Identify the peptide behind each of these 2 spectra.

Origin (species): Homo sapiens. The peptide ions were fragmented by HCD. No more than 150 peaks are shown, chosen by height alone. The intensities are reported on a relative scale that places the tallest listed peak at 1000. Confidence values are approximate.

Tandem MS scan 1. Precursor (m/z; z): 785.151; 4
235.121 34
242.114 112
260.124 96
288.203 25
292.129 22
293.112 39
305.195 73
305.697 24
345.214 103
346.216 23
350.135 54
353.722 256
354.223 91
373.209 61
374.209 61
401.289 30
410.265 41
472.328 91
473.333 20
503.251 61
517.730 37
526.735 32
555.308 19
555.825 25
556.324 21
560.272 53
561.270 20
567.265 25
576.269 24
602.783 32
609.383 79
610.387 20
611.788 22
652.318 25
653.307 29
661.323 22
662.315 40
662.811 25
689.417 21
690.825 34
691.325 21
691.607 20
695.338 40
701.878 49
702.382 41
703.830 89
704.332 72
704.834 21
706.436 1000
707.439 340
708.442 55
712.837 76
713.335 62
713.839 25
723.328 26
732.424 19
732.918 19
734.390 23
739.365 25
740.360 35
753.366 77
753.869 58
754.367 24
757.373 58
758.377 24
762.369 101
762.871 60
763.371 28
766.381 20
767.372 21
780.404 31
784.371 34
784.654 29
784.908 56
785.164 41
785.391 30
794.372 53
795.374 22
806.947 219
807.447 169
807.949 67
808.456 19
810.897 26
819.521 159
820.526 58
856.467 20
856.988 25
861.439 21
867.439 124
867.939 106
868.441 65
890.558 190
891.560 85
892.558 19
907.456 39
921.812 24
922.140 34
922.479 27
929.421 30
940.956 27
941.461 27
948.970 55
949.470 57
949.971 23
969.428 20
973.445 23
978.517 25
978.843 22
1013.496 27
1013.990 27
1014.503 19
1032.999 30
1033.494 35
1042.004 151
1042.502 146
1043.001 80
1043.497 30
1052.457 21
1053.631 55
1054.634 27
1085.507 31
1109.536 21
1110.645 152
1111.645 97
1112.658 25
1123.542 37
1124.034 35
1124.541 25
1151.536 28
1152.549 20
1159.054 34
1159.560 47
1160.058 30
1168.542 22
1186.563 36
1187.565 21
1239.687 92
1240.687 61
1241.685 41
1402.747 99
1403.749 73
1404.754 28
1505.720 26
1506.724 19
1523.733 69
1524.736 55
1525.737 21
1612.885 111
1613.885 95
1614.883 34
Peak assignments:
288.20 → y(2) +LR
401.29 → y(3) +I
472.33 → y(4) +A
609.38 → y(5) +H
305.20 → y(5)++
706.44 → y(6) +P
353.72 → y(6)++
819.52 → y(7) +L
410.27 → y(7)++
890.56 → y(8) +A
1110.65 → y(10) +GY
555.83 → y(10)++
1239.69 → y(11) +E
1402.75 → y(12) +Y
701.88 → y(12)++
1612.89 → y(14) +PI
806.95 → y(14)++
940.96 → b(18)-H2O++
235.12 → PH internal
292.13 → GYA internal
293.11 → YE internal
350.14 → YEG internal
374.21 → PIY internal
503.25 → PIYE internal
560.27 → PIYEG internal
305.70 → y(5)++ M+1
354.22 → y(6)++ M+1
473.33 → y(4) M+1
556.32 → y(10)++ M+1
610.39 → y(5) M+1
702.38 → y(12)++ M+1
707.44 → y(6) M+1
708.44 → y(6) M+2
807.45 → y(14)++ M+1
807.95 → y(14)++ M+2
808.46 → y(14)++ M+3
820.53 → y(7) M+1
891.56 → y(8) M+1
892.56 → y(8) M+2
941.46 → b(18)-H2O++ M+1
1111.65 → y(10) M+1
1240.69 → y(11) M+1
1241.69 → y(11) M+2
1403.75 → y(12) M+1
1404.75 → y(12) M+2
1613.89 → y(14) M+1
1614.88 → y(14) M+2
Call: (+43.01)-TGIVMDSGDGVTHIVPIYEGYALPHAILR
Estimated confidence: fairly high, 90%
From protein: Beta-actin-like protein 2 (ACTBL2, Q562R1); Position in protein: 150-178

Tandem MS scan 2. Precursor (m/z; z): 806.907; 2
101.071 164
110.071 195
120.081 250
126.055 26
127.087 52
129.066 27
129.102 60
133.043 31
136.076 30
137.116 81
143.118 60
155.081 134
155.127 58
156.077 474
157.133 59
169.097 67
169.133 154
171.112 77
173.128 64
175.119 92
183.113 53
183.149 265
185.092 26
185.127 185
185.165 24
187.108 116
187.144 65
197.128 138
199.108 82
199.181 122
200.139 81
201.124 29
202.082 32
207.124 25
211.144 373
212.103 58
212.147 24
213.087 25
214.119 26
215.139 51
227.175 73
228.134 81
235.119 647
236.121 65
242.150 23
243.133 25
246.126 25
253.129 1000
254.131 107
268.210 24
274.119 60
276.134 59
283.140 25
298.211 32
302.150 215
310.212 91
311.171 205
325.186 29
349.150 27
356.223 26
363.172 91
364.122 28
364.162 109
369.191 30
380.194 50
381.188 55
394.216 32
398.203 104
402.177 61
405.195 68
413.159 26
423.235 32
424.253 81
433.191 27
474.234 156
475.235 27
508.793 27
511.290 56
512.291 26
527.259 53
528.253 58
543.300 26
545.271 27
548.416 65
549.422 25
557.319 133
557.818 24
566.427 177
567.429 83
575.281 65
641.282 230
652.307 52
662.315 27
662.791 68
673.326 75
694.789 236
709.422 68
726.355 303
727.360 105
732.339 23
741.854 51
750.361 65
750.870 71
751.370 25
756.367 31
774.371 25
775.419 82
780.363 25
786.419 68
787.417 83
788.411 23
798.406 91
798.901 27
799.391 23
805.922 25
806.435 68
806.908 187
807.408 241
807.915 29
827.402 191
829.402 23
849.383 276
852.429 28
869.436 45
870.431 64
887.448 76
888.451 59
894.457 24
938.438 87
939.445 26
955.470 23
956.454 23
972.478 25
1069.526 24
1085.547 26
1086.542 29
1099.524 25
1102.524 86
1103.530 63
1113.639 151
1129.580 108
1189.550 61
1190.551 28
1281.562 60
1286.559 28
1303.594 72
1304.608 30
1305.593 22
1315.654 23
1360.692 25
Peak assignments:
156.08 → y(1) +H
253.13 → y(2) +P
381.19 → y(3) +Q
528.25 → y(4) +F
726.36 → y(6) +PT
827.40 → y(7) +T
955.47 → y(8) +Q
1102.52 → y(9) +F
1189.55 → y(10) +S
1303.59 → y(11) +N
652.31 → y(11)++
750.36 → y(13)++ +PV
211.14 → b(2) +LP
310.21 → b(3) +V
424.25 → b(4) +N
511.29 → b(5) +S
786.42 → b(7) +FQ
887.45 → b(8) +T
1085.55 → b(10) +PT
1360.69 → b(12) +FQ
235.12 → y(2)-H2O
364.16 → y(3)-NH3
405.20 → y(7)-H2O++
938.44 → y(8)-NH3
1286.56 → y(11)-NH3
741.85 → y(13)-NH3++
869.44 → b(8)-H2O
870.43 → b(8)-NH3
183.15 → a(2)
798.41 → precursor-NH3++
806.91 → precursor++
169.13 → PV-CO internal
171.11 → TP-CO internal
197.13 → PV internal
199.11 → TP internal
202.08 → NS internal
214.12 → VN internal
276.13 → FQ internal
311.17 → PVN internal
349.15 → NSF internal
398.20 → PVNS internal
474.23 → FQTP internal
545.27 → PVNSF internal
673.33 → PVNSFQ internal
101.07 → immonium Q
110.07 → immonium H
120.08 → immonium F
212.15 → b(2) M+1
236.12 → y(2)-H2O M+1
254.13 → y(2) M+1
475.24 → FQTP internal M+1
512.29 → b(5) M+1
727.36 → y(6) M+1
750.87 → y(13)++ M+1
751.37 → y(13)++ M+2
798.90 → precursor-NH3++ M+1
807.41 → precursor++ M+1
807.92 → precursor++ M+2
888.45 → b(8) M+1
939.45 → y(8)-NH3 M+1
1086.54 → b(10) M+1
1103.53 → y(9) M+1
1190.55 → y(10) M+1
1304.61 → y(11) M+1
Call: LPVNSFQTPTFQPH
Estimated confidence: high, 99%
From protein: Rho GTPase-activating protein 35 (ARHGAP35, Q9NRY4); Position in protein: 646-659